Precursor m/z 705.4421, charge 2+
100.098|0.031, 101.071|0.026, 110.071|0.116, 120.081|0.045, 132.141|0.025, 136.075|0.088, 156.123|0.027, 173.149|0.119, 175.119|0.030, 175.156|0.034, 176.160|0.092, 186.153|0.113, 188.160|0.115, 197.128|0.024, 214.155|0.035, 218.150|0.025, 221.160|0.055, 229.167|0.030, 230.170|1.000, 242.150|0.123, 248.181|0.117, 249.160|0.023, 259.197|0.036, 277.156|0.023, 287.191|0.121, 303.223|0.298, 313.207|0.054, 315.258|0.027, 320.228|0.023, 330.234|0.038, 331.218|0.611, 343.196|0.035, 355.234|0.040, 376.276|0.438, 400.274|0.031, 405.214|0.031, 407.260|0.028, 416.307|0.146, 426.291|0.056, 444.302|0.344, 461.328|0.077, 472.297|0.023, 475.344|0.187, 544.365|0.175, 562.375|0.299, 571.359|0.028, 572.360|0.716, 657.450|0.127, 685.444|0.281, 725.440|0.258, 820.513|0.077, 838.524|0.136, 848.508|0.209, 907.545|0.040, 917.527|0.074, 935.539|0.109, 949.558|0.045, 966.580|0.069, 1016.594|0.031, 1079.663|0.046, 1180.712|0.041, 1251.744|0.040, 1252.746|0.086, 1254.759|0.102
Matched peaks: 376.276 is y1 +K(tmt) | 475.344 is y2 +V | 562.375 is y3 +S | 725.440 is y4 +Y | 838.524 is y5 +L | 966.580 is y6 +Q | 1079.663 is y7 +I | 331.218 is b1 +(tmt)-T | 444.302 is b2 +I | 572.360 is b3 +Q | 685.444 is b4 +L | 848.508 is b5 +Y | 935.539 is b6 +S | 820.513 is y5-H2O | 949.558 is y6-NH3 | 426.291 is b2-H2O | 917.527 is b6-H2O | 1016.594 is b7-H2O | 303.223 is a1 | 416.307 is a2 | 544.365 is a3 | 657.450 is a4 | 907.545 is a6 | 214.155 is int. IQ-CO | 242.150 is int. IQ | 249.160 is int. LY-CO | 277.156 is int. LY | 355.234 is int. IQL | 405.214 is int. QLY | 101.071 is imm(Q) | 136.075 is imm(Y) | 230.170 is tag ion
Best match: (tmt)-TIQLYSVK(tmt) 0.99
Calculated mass: 1408.8695 Da
Precursor mass error: +0.1 ppm
Explained intensity: 78%
Backbone bonds with an ion: 7 of 7
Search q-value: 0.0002
Source protein: Conserved oligomeric Golgi complex subunit 5 (COG5, Q9UP83)
Protein's organism: Homo sapiens
Neutral mass: 1408.870 Da
Order not shown by the fragments: none

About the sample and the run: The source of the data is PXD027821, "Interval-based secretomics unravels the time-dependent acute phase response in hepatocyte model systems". Sample from Homo sapiens. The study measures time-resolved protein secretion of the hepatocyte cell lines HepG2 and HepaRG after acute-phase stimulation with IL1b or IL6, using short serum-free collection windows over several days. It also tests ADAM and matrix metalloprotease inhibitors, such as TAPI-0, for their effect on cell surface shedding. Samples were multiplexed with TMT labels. Sample conditions: material: secretome (cell culture supernatant). Enzyme: trypsin. Mass spectrometer used: Q Exactive.